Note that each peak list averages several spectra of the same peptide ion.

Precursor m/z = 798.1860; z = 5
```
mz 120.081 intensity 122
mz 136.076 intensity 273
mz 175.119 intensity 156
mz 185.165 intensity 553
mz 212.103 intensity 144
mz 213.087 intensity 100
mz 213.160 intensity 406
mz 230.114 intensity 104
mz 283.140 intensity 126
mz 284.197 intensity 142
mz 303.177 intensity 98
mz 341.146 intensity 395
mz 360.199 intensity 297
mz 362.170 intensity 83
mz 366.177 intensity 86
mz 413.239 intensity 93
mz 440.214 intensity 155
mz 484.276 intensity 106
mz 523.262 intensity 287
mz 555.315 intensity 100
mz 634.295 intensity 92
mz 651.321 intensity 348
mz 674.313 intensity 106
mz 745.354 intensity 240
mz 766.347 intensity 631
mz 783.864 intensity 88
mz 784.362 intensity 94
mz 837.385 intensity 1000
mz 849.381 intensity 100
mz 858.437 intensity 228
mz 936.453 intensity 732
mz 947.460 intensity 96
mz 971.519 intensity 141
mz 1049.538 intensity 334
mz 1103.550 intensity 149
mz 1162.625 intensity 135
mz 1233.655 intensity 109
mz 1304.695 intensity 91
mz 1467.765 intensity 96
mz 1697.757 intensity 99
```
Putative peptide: IVAEAAC[Carbamidomethyl]AEGETIHNMPGGATPDQVYAALLVADQYGQR
Probability correct: 0.99
Elemental formula: C171H268N48O58S2
Calculated mass: 3985.8939 Da
Share of listed intensity explained: 87%
Bond coverage: 20 of 37
Protein's organism: Escherichia coli
Order taken from the database: I1-V2, C7-N15, P17-V25
Fragment matches:
```
mz 120.081 intensity 122 "unassigned"
mz 136.076 intensity 273 "Y immonium"
mz 175.119 intensity 156 "y1+"
mz 185.165 intensity 553 "a2+"
mz 212.103 intensity 144 "int(PGG)"
mz 213.087 intensity 100 "int(PD)"
mz 213.160 intensity 406 "b2+"
mz 230.114 intensity 104 "int(GAT)"
mz 283.140 intensity 126 "int(PGGA)"
mz 284.197 intensity 142 "b3+"
mz 303.177 intensity 98 "y2+"
mz 341.146 intensity 395 "int(PDQ)"
mz 360.199 intensity 297 "y3+"
mz 362.170 intensity 83 "unassigned"
mz 366.177 intensity 86 "unassigned"
mz 413.239 intensity 93 "b4+"
mz 440.214 intensity 155 "int(PDQV)"
mz 484.276 intensity 106 "b5+"
mz 523.262 intensity 287 "y4+"
mz 555.315 intensity 100 "b6+"
mz 634.295 intensity 92 "y5-NH3+"
mz 651.321 intensity 348 "y5+"
mz 674.313 intensity 106 "int(PDQVYA)"
mz 745.354 intensity 240 "unassigned"
mz 766.347 intensity 631 "y6+"
mz 783.864 intensity 88 "b15++"
mz 784.362 intensity 94 "b15++ 13C"
mz 837.385 intensity 1000 "y7+"
mz 849.381 intensity 100 "b16++"
mz 858.437 intensity 228 "unassigned"
mz 936.453 intensity 732 "y8+"
mz 947.460 intensity 96 "unassigned"
mz 971.519 intensity 141 "unassigned"
mz 1049.538 intensity 334 "y9+"
mz 1103.550 intensity 149 "unassigned"
mz 1162.625 intensity 135 "y10+"
mz 1233.655 intensity 109 "y11+"
mz 1304.695 intensity 91 "y12+"
mz 1467.765 intensity 96 "y13+"
mz 1697.757 intensity 99 "b16+"
```

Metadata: Species sampled: Escherichia coli. Fragmentation type: HCD.